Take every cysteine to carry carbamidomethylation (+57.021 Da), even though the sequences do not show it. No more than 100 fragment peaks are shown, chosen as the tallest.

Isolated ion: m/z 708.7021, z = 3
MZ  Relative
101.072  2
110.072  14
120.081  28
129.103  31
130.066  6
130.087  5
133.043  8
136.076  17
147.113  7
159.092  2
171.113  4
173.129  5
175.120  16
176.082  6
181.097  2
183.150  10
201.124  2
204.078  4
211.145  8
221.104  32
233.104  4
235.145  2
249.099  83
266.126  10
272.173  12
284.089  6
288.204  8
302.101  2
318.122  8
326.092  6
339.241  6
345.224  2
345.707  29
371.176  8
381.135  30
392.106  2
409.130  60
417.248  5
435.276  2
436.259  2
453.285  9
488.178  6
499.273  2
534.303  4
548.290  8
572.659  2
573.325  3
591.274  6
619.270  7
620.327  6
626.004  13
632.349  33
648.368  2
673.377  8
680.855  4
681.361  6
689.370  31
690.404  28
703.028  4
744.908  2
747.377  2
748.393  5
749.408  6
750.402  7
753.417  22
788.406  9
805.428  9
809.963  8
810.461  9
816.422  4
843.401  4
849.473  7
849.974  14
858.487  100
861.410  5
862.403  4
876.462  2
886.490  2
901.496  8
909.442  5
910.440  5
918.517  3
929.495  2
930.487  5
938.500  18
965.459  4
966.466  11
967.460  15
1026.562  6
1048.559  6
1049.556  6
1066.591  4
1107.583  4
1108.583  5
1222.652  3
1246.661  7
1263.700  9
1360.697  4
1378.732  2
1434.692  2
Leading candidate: [Gln->pyro-Glu]-QHCPLKNPTFLDYVRPR
Confidence: 99%
Mods: cyclisation to pyroglutamate on the N-terminus
Elemental formula: C96H146N28O25S
Calculated monoisotopic mass: 2123.0735 Da
Protein: Sterol O-acyltransferase 1 (SOAT1, P35610)
Protein positions: 526-542
Measured neutral mass: 2123.084 Da
Residues whose order the peaks leave open: Q1-H2, P8-F10, Y13-R15
Labelled peaks:
imm(Q): 101.072
imm(H): 110.072
imm(F): 120.081
imm(C(cam)): 133.043
imm(Y): 136.076
y1: 175.120
int PL-CO: 183.150
int PL: 211.145
a2: 221.104
b2: 249.099
y2: 272.173
int PLK: 339.241
y5(2+): 345.707
int CPL: 371.176
a3: 381.135
b3-NH3: 392.106
b3: 409.130
int PLKN: 453.285
b4-H2O: 488.178
int CPLK: 499.273
y14(3+): 572.659
a5: 591.274
b5: 619.270
y15(3+): 626.004
y10(2+): 632.349
y5-NH3: 673.377
y11-NH3(2+): 680.855
y11-NH3(2+) iso1: 681.361
y11(2+): 689.370
y5: 690.404
p-NH3(3+): 703.028
y12-NH3(2+): 744.908
y12(2+): 753.417
y6-NH3: 788.406
y6: 805.428
y13(2+): 809.963
y13(2+) iso1: 810.461
b7-H2O: 843.401
y14-H2O(2+): 849.473
y14-NH3(2+): 849.974
y14(2+): 858.487
b7: 861.410
y7-NH3: 901.496
y7: 918.517
y15-H2O(2+): 929.495
y15(2+): 938.500
y8-NH3: 1048.559
y8-NH3 iso1: 1049.556
y10-NH3: 1246.661
y10: 1263.700
y11-NH3: 1360.697
b12: 1434.692

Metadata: Sample organism: Homo sapiens. The sample: material: cell line; strain: OVCA433. Cleaved with trypsin. Fragmentation mode: HCD.